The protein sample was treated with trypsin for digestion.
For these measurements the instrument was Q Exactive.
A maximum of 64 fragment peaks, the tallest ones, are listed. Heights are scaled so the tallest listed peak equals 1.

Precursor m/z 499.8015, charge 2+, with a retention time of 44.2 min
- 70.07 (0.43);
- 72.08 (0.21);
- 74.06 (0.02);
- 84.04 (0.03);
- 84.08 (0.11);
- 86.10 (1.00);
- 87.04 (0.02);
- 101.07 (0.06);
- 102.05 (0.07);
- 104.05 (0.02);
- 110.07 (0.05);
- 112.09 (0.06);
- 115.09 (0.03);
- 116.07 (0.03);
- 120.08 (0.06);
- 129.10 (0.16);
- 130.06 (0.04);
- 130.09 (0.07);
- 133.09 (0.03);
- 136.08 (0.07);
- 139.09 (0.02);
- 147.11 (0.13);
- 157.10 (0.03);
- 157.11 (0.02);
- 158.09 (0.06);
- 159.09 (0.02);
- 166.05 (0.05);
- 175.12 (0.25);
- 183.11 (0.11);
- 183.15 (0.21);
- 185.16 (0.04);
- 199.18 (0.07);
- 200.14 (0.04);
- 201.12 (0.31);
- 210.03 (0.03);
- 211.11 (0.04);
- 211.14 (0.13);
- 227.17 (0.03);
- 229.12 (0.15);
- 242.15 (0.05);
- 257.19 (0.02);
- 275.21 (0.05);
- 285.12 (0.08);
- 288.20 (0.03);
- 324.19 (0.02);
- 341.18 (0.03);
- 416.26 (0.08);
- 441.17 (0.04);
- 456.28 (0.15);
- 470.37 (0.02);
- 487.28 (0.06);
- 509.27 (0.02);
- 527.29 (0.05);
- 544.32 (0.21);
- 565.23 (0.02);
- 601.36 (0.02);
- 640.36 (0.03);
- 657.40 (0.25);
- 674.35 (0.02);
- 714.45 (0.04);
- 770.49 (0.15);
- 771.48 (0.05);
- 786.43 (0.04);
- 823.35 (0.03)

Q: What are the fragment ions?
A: Imm-V = 72.08 | Imm-E-H2O = 84.04 | Imm-L/I = 86.10 | Imm-Q = 101.07 | a1 = 102.05 | Imm-R-NH3 = 112.09 | y1-H2O = 157.11 | y1-NH3 = 158.09 | y1 = 175.12 | internal IL-CO = 199.18 | a2 = 201.12 | b2-H2O = 211.11 | internal IL = 227.17 | b2 = 229.12 | internal LQ = 242.15 | y2 = 288.20 | b3-H2O = 324.19 | y3 = 416.26 | y4-NH3 = 527.29 | y4 = 544.32 | y5 = 657.40 | y6 = 770.49

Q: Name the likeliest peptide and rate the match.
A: EVILQQLR
Probability correct: 0.99

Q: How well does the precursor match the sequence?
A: Calc. m/z 499.8033, error -3.6 ppm.

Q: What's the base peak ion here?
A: m/z 86.10 is assigned as Imm-L/I, that is, the immonium ion of leucine or isoleucine.

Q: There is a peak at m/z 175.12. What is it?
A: The peak at m/z 175.12 is assigned to y1, which represents the last residue (R), charge 1+.